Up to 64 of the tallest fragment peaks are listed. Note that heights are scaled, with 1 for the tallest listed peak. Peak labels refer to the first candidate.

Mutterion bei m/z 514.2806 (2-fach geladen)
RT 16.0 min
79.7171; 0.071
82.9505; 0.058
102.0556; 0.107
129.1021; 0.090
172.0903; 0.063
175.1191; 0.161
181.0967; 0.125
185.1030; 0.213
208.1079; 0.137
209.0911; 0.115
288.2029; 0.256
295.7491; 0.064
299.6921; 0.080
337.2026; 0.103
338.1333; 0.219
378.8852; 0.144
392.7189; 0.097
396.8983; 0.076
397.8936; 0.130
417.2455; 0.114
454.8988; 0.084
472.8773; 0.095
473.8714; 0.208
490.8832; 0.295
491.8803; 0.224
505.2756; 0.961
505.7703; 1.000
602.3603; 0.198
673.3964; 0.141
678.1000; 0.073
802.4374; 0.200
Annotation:
102.0556 → Imm-E
175.1191 → y1
208.1079 → b2-H2O
209.0911 → b2-NH3
288.2029 → y2
337.2026 → y6^2+
338.1333 → b3-NH3
392.7189 → y7-H2O^2+
417.2455 → y3
505.2756 → p-H2O^2+
505.7703 → p-NH3^2+
602.3603 → y5
673.3964 → y6
802.4374 → y7
Leading candidate: QPEAGKELR 99%
Theoretical neutral mass: 1026.5458 Da
Explained intensity: 65%
Backbone bonds with an ion: 6 of 8
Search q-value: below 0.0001
Source protein: ATP synthase subunit c (atpE, A0ABM5M218)
Residues: 35-43
Residues whose order the peaks leave open: Q1-P2, G5-K6

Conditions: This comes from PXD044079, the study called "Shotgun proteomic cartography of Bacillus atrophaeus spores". This one is from Bacillus atrophaeus ATCC 9372. Sample conditions: strain: ATCC 9372; material: spores; extract: SDS-PAGE single band, trypsin digest. The digestion used trypsin. Note that the instrument was Q Exactive HF.